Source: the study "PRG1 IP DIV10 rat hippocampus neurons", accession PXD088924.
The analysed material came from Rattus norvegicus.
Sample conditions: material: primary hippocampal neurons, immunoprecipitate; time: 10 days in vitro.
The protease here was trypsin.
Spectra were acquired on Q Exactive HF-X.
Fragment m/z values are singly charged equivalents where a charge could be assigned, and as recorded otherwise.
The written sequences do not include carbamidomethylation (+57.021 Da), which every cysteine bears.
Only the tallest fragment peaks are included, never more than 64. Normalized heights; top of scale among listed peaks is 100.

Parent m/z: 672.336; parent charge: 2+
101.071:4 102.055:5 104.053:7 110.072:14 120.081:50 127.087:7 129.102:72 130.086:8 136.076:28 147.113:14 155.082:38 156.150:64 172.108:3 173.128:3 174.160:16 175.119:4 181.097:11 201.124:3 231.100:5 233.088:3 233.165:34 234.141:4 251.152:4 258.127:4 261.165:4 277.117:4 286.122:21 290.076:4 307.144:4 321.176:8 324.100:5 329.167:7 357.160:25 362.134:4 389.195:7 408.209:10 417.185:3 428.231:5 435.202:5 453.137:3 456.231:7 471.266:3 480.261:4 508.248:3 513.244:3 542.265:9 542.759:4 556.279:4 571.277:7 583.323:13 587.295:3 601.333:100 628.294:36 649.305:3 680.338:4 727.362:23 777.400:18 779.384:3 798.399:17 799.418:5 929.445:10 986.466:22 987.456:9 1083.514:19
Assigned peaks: 104.053 (immonium M) | 120.081 (immonium F) | 129.102 (y1-H2O) | 130.086 (y1-NH3) | 136.076 (immonium Y) | 147.113 (y1) | 233.165 (a2) | 286.122 (int. PGM) | 321.176 (y3) | 357.160 (int. PGMA) | 408.209 (y4) | 456.231 (int. PGMAV) | 542.265 (y11²⁺) | 571.277 (y5) | 628.294 (y6) | 727.362 (y7) | 798.399 (y8) | 929.445 (y9) | 986.466 (y10) | 1083.514 (y11)
Likeliest peptide: FLPGMAVGYSSSK - confident
Modifications: none; Chemical formula: C61H94N14O18S; Calculated monoisotopic mass: 1342.6591 Da; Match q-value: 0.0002; Neutral mass: 1342.657 Da; Stretches of unproven order: F1-L2